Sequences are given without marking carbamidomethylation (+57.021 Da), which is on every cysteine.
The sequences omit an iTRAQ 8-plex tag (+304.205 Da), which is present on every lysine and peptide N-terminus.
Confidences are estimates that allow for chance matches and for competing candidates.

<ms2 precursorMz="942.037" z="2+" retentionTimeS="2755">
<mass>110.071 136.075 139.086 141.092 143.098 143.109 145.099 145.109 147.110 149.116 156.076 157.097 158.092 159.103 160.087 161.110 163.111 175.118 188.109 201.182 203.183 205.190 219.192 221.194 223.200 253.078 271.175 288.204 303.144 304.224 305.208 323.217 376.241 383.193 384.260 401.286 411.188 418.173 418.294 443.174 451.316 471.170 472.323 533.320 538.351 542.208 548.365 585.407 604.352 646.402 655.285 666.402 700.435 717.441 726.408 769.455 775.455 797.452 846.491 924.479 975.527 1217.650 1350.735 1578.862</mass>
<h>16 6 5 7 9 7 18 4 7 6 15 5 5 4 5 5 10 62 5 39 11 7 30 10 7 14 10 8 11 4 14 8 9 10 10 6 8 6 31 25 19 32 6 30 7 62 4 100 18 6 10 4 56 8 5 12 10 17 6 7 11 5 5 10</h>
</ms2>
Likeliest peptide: LDLEAELEQSK
Match probability: 90%
PTMs: only the fixed ones; Monoisotopic mass: 1882.0509 Da; Backbone bonds with an ion: 9 of 10; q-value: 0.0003; Source protein: Valine--tRNA ligase (C7M84_003401, A0A423TN50); Organism: Penaeus vannamei; Residues the ladder does not order: L7-E8
Marked peaks: b1 = 418.294 | y1 = 451.316 | b2 = 533.320 | y2 = 538.351 | b3 = 646.402 | y3 = 666.402 | b4 = 775.455 | b5 = 846.491 | b6 = 975.527 | b8 = 1217.650 | y9 = 1350.735

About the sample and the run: Sample species: Penaeus vannamei. Conditions of this sample: material: hepatopancreas; treatment: white spot syndrome virus infection; time: 12 h post infection. Peptides were produced with trypsin as the protease. These spectra were measured on Q Exactive HF.